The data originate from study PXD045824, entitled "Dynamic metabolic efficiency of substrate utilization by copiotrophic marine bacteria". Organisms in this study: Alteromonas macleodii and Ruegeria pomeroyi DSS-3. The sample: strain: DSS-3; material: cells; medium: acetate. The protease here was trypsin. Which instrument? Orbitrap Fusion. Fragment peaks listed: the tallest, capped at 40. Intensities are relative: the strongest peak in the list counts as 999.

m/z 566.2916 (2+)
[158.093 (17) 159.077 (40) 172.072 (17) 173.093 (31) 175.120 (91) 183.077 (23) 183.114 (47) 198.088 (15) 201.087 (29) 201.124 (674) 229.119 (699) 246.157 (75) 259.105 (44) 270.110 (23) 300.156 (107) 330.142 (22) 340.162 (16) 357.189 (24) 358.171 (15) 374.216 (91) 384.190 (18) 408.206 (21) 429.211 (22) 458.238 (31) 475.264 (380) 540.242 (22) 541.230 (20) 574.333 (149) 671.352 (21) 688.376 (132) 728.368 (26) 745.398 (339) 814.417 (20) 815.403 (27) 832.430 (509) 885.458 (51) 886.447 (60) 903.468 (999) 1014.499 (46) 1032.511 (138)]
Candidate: VEASGNVTQAR, very high
Error: +0.6 ppm | Share of listed intensity explained: 97% | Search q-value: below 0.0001 | Protein: Lipoprotein (SPO0360a, V5UZ01) | Species: Ruegeria pomeroyi
Fragment matches:
[158.093 (17)(y1-NH3) 159.077 (40)(internal AS) 172.072 (17)(internal GN) 173.093 (31)(internal EA-CO) 175.120 (91)(y1) 183.077 (23)(internal EA-H2O) 183.114 (47)(unassigned) 198.088 (15)(unassigned) 201.087 (29)(internal EA) 201.124 (674)(a2) 229.119 (699)(b2) 246.157 (75)(y2) 259.105 (44)(internal SGN) 270.110 (23)(unassigned) 300.156 (107)(b3) 330.142 (22)(internal ASGN) 340.162 (16)(unassigned) 357.189 (24)(y3-NH3) 358.171 (15)(internal SGNV) 374.216 (91)(y3) 384.190 (18)(unassigned) 408.206 (21)(y8-NH3²⁺) 429.211 (22)(unassigned) 458.238 (31)(y4-NH3) 475.264 (380)(y4) 540.242 (22)(b6-H2O) 541.230 (20)(b6-NH3) 574.333 (149)(y5) 671.352 (21)(y6-NH3) 688.376 (132)(y6) 728.368 (26)(y7-NH3) 745.398 (339)(y7) 814.417 (20)(y8-H2O) 815.403 (27)(y8-NH3) 832.430 (509)(y8) 885.458 (51)(y9-H2O) 886.447 (60)(y9-NH3) 903.468 (999)(y9) 1014.499 (46)(y10-H2O) 1032.511 (138)(y10)]